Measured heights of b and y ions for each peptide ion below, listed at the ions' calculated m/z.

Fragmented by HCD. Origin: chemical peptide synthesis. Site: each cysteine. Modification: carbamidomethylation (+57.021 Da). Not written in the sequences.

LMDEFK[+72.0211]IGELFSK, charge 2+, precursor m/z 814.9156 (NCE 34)
1384.6995:39 [y11] | 1269.6725:12 [y10] | 1140.6299:29 [y9] | 993.5615:51 [y8] | 793.4454:71 [y7] | 698.3469:22 [b11^2] | 680.3614:100 [y6] | 623.3399:11 [y5]
494.2973:31 [y4] | 489.2014:12 [b4] | 381.2133:36 [y3] | 360.1588:21 [b3] | 245.1318:19 [b2] | 234.1448:38 [y2] | 147.1128:27 [y1]

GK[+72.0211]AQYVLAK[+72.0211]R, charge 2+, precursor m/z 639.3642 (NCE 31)
1020.5837:100 [y8] | 949.5466:57 [y7] | 832.4564:1 [b7] | 821.4880:52 [y6] | 658.4246:38 [y5] | 620.3038:5 [b5] | 610.8535:3 [y9^2] | 559.3562:54 [y4]
475.2769:2 [y7^2] | 457.2405:3 [b4] | 452.2504:21 [b8^2] | 446.2722:27 [y3] | 375.2350:31 [y2] | 329.1819:38 [b3] | 258.1448:81 [b2] | 175.1190:55 [y1]

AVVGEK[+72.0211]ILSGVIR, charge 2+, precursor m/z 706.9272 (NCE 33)
1242.7416:31 [y11] | 1143.6732:100 [y10] | 1125.6514:3 [b11] | 1086.6517:17 [y9] | 957.6091:42 [y8] | 882.5295:1 [b8] | 769.4454:2 [b7] | 757.4930:66 [y7]
656.3614:4 [b6] | 644.4090:72 [y6] | 621.8745:6 [y11^2] | 572.3402:2 [y10^2] | 563.3293:2 [b11^2] | 543.8295:1 [y9^2] | 531.3250:44 [y5] | 479.3082:4 [y8^2]
456.2453:3 [b5] | 444.2929:18 [y4] | 387.2714:2 [y3] | 327.2027:5 [b4] | 288.2030:40 [y2] | 270.1812:7 [b3] | 175.1190:18 [y1] | 171.1128:46 [b2]